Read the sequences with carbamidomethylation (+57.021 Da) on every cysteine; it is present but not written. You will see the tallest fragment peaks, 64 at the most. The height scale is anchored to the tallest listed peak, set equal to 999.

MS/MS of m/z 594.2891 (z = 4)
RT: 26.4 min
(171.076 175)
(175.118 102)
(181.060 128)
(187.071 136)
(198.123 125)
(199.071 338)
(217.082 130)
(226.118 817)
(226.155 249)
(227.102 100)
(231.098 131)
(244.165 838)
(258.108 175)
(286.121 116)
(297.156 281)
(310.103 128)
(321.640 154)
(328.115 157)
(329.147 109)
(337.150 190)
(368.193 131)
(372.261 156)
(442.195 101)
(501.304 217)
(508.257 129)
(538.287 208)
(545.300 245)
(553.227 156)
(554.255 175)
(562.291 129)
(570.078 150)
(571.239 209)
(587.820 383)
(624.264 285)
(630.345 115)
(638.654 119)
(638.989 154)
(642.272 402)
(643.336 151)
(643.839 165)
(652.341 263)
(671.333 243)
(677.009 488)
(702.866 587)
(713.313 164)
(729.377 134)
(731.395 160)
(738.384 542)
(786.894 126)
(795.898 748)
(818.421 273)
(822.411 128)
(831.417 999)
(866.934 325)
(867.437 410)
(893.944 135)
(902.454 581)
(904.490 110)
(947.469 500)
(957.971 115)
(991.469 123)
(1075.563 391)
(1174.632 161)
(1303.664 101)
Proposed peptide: ESEPQAAADATEVKESTEEKPK, probability 0.99
PTMs: none
Elemental formula: C98H160N26O42
Theoretical neutral mass: 2373.1183 Da
Precursor error: +3.8 ppm
Share of listed intensity explained: 85%
Bonds covered: 18 of 21
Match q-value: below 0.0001
Protein's organism: Mus musculus
Neutral mass: 2373.127 Da
Annotated peaks: 187.071 (int. AD) | 198.123 (int. PQ-CO) | 199.071 (b2-H2O) | 217.082 (b2) | 226.118 (int. PQ) | 226.155 (y2-H2O) | 227.102 (int. EP) | 231.098 (int. TE) | 244.165 (y2) | 258.108 (int. AAD) | 297.156 (int. PQA) | 328.115 (b3-H2O) | 329.147 (int. AAAD) | 368.193 (int. PQAA) | 372.261 (y3) | 442.195 (int. SEPQ) | 501.304 (y4) | 538.287 (y9²⁺) | 553.227 (b5-H2O) | 554.255 (int. PQAAAD) | 571.239 (b5) | 587.820 (y10²⁺) | 624.264 (b6-H2O) | 630.345 (y5) | 642.272 (b6) | 643.336 (y11-H2O²⁺) | 643.839 (y11-H2O²⁺ iso1) | 652.341 (y11²⁺) | 677.009 (y19³⁺) | 702.866 (y12²⁺) | 713.313 (b7) | 729.377 (y13-H2O²⁺) | 731.395 (y6) | 738.384 (y13²⁺) | 786.894 (y14-H2O²⁺) | 795.898 (y14²⁺) | 818.421 (y7) | 822.411 (y15-H2O²⁺) | 831.417 (y15²⁺) | 866.934 (y16²⁺) | 867.437 (y16²⁺ iso1) | 893.944 (y17-NH3²⁺) | 902.454 (y17²⁺) | 947.469 (y8) | 957.971 (y18-NH3²⁺) | 1075.563 (y9) | 1174.632 (y10) | 1303.664 (y11)

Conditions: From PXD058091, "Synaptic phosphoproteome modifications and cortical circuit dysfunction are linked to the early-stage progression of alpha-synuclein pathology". Taxonomy: Mus musculus. Recorded for this sample: strain: C57; material: sensorimotor cortex homogenate; treatment: monomeric alpha-synuclein (control); time: 3 months post-injection; extract: phosphopeptide enrichment (PolyMAC). Proteins were subjected to digestion with trypsin. Instrument: Orbitrap Fusion Lumos; fragmentation: HCD.